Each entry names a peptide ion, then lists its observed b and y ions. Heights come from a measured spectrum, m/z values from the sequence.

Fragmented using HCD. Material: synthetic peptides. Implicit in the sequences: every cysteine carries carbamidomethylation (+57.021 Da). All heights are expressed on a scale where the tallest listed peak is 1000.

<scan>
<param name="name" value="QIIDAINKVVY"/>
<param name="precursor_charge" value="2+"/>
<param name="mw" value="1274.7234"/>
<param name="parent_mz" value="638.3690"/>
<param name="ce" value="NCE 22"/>
<MZ>182.0812 242.1499 281.1496 355.2340 380.2180 448.7636 470.2609 498.2979 508.3130 517.7977 541.2980 547.8320 622.3559 654.3821 735.4399 768.4250 806.4771 896.5200 921.5040 995.5884 1034.5880 1094.6569 1147.6721</MZ>
<height>523 395 631 118 20 170 39 1000 44 38 93 847 158 85 138 40 112 160 306 724 497 283 18</height>
<label>"y1" "b2" "y2" "b3" "y3" "b8²⁺" "b4" "b9²⁺" "y4" "y9²⁺" "b5" "b10²⁺" "y5" "b6" "y6" "b7" "y7" "b8" "y8" "b9" "y9" "b10" "y10"</label>
</scan>

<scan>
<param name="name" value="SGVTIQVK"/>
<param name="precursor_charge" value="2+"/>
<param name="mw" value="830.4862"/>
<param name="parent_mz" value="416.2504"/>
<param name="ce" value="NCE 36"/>
<MZ>145.0608 147.1128 244.1292 246.1812 294.6894 345.1768 374.2398 487.3239 588.3715 687.4399 744.4614</MZ>
<height>394 392 102 629 9 52 467 410 1000 91 94</height>
<label>"b2" "y1" "b3" "y2" "y5²⁺" "b4" "y3" "y4" "y5" "y6" "y7"</label>
</scan>

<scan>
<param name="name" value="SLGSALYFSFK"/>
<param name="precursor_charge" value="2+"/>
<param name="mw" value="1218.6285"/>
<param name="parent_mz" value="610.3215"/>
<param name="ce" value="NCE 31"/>
<MZ>147.1128 201.1234 258.1448 294.1812 345.1768 346.1761 381.2133 416.2140 528.2817 529.2980 691.3450 692.3614 804.4291 875.4662 962.4982 1019.5197</MZ>
<height>155 606 149 66 38 17 229 32 240 70 332 160 222 185 151 1000</height>
<label>"y1" "b2" "b3" "y2" "b4" "y5²⁺" "y3" "b5" "y4" "b6" "y5" "b7" "y6" "y7" "y8" "y9"</label>
</scan>

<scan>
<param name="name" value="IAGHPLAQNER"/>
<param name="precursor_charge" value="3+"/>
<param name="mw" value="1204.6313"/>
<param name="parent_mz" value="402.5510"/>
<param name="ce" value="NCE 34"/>
<MZ>175.1190 185.1284 238.6344 242.1499 295.1765 304.1616 365.6957 379.2088 414.2221 418.2045 476.2616 482.7516 511.2623 546.2631 546.7809 589.3456 617.3002 660.3828 730.3842 827.4370 964.4959</MZ>
<height>133 32 1 1 1 23 1 26 97 61 34 43 8 70 44 5 251 3 141 1000 1</height>
<label>"y1" "b2" "b5²⁺" "b3" "b6²⁺" "y2" "y6²⁺" "b4" "y7²⁺" "y3" "b5" "y8²⁺" "y9²⁺" "y4" "y10²⁺" "b6" "y5" "b7" "y6" "y7" "y8"</label>
</scan>

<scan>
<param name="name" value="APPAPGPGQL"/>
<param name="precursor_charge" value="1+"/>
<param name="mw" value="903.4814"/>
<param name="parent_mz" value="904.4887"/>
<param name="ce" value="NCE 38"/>
<MZ>132.1019 169.0972 260.1605 266.1499 317.1819 337.1870 414.2347 434.2398 471.2562 491.2613 568.3090 639.3461 645.3355 736.3988 773.3940 833.4516</MZ>
<height>2 274 67 347 55 103 475 19 189 18 1000 61 6 39 9 158</height>
<label>"y1" "b2" "y2" "b3" "y3" "b4" "y4" "b5" "y5" "b6" "y6" "y7" "b8" "y8" "b9" "y9"</label>
</scan>

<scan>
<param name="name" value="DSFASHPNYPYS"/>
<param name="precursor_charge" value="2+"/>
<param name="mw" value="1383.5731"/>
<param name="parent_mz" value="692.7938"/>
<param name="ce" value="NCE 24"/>
<MZ>106.0499 203.0663 269.1132 350.1347 366.1660 421.1718 510.2145 529.2293 558.7409 591.7643 640.2725 645.2627 740.3250 856.3584 877.3839 964.4159 1019.4218 1035.4530 1279.5378</MZ>
<height>75 41 43 54 698 40 181 61 439 57 63 104 65 122 24 88 1000 102 40</height>
<label>"y1" "b2" "y2" "b3" "y3" "b4" "b9²⁺" "y4" "b10²⁺" "y10²⁺" "b11²⁺" "b6" "y6" "b8" "y7" "y8" "b9" "y9" "b11"</label>
</scan>

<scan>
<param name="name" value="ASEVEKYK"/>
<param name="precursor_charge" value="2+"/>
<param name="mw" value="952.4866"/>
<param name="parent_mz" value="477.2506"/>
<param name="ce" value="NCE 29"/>
<MZ>147.1128 159.0764 288.1190 310.1761 441.7320 567.3137 666.3821 795.4247 882.4567</MZ>
<height>271 326 200 196 409 741 1000 926 325</height>
<label>"y1" "b2" "b3" "y2" "y7²⁺" "y4" "y5" "y6" "y7"</label>
</scan>

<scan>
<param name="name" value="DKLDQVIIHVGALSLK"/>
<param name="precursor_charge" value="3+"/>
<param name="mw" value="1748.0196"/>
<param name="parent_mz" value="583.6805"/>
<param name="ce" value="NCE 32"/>
<MZ>147.1128 244.1292 260.1969 300.6530 347.2289 350.1872 357.2133 406.7292 412.7531 460.3130 469.2951 472.2402 525.8372 531.3501 531.8007 575.3713 581.3350 588.3715 600.2988 609.8457 639.4006 645.3643 687.4399 696.9141 699.3672 701.9062 745.4223 753.4561 801.9643 812.4512 824.4988 925.5353 937.5829 1050.6670 1062.5942 1149.7354 1392.8209</MZ>
<height>438 508 197 20 211 12 276 25 609 80 181 150 169 79 382 189 87 1000 113 95 154 171 759 608 343 101 114 604 9 267 753 274 468 309 39 102 9</height>
<label>"y1" "b2" "y2" "b5²⁺" "y3" "b6²⁺" "b3" "b7²⁺" "y8²⁺" "y4" "y9²⁺" "b4" "y10²⁺" "y5" "b9²⁺" "y11²⁺" "b10²⁺" "y6" "b5" "b11²⁺" "y12²⁺" "b12²⁺" "y7" "y13²⁺" "b6" "b13²⁺" "b14²⁺" "y14²⁺" "b15²⁺" "b7" "y8" "b8" "y9" "y10" "b9" "y11" "y13"</label>
</scan>

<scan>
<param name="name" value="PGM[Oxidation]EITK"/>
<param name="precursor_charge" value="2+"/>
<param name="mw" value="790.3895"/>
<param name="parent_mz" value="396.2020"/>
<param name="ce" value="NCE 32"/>
<MZ>147.1128 155.0815 248.1605 302.1169 431.1595 490.2871 694.3440</MZ>
<height>1000 556 768 244 559 168 908</height>
<label>"y1" "b2" "y2" "b3" "b4" "y4" "y6"</label>
</scan>

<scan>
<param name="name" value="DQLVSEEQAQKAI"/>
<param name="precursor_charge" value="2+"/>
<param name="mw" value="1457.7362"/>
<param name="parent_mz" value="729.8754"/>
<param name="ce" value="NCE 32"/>
<MZ>132.1019 203.1390 244.0928 331.2340 357.1768 456.2453 459.2926 530.3297 543.2773 658.3882 672.3199 787.4308 801.3625 916.4734 1000.4582 1003.5055 1102.5739 1128.5167 1215.6580</MZ>
<height>30 36 1000 181 495 86 53 61 14 21 8 49 29 33 12 223 109 7 38</height>
<label>"y1" "y2" "b2" "y3" "b3" "b4" "y4" "y5" "b5" "y6" "b6" "y7" "b7" "y8" "b9" "y9" "y10" "b10" "y11"</label>
</scan>

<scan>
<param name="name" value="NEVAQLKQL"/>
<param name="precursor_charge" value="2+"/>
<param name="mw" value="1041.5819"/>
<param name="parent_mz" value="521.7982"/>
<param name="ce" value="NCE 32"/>
<MZ>132.1019 244.0928 260.1605 343.1612 388.2554 414.1983 464.7767 501.3395 542.2569 629.3981 655.3409 700.4352 799.5036 911.4945 928.5462</MZ>
<height>104 1000 149 482 329 78 93 191 46 107 71 426 219 43 21</height>
<label>"y1" "b2" "y2" "b3" "y3" "b4" "y8²⁺" "y4" "b5" "y5" "b6" "y6" "y7" "b8" "y8"</label>
</scan>

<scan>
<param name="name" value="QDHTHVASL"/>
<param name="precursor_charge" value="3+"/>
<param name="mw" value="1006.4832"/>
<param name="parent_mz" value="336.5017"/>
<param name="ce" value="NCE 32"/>
<MZ>110.0706 132.1019 219.1339 310.1328 359.6670 381.1517 482.1994 619.2583</MZ>
<height>1000 575 197 376 155 120 173 735</height>
<label>"imm H" "y1" "y2" "b5²⁺" "b6²⁺" "b3" "b4" "b5"</label>
</scan>